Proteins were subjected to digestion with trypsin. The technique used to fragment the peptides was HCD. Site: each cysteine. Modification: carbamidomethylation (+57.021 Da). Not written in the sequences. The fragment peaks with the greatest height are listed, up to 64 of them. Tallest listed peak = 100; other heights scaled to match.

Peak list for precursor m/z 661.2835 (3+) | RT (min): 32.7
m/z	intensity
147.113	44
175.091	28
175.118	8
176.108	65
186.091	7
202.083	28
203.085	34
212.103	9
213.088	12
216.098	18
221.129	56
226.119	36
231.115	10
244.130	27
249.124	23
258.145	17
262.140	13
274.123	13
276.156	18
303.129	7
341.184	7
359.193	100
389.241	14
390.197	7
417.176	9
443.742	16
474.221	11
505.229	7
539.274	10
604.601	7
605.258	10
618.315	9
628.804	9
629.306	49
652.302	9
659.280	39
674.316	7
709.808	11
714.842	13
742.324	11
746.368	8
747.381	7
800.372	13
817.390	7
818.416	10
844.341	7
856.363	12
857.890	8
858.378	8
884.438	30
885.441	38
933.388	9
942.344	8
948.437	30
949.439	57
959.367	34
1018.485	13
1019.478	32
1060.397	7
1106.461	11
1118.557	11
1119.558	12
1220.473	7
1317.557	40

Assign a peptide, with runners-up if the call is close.
FTNSNTPNSYNHMDPDK, very high, 99%

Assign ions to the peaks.
y1 (147.113), y2 (262.140), y3 (359.193), y4 (474.221), y5 (605.258), y6 (742.324), y7 (856.363), y9 (1106.461), y11 (1317.557), y11^2 (659.280), y12^2 (709.808), b2 (249.124), y2-H2O (244.130), y3-H2O (341.184), b2-H2O (231.115), b8-H2O (858.378), a2 (221.129), internal TNS (303.129), internal TNSN (417.176)
Likely interfering peptide: AMVSNAQLDNEK, 2+, precursor 660.32. Ions: b2 (203.085), y2 (276.156), y3 (390.197), y4 (505.229), y5 (618.315), y6 (746.368), y9 (1018.485)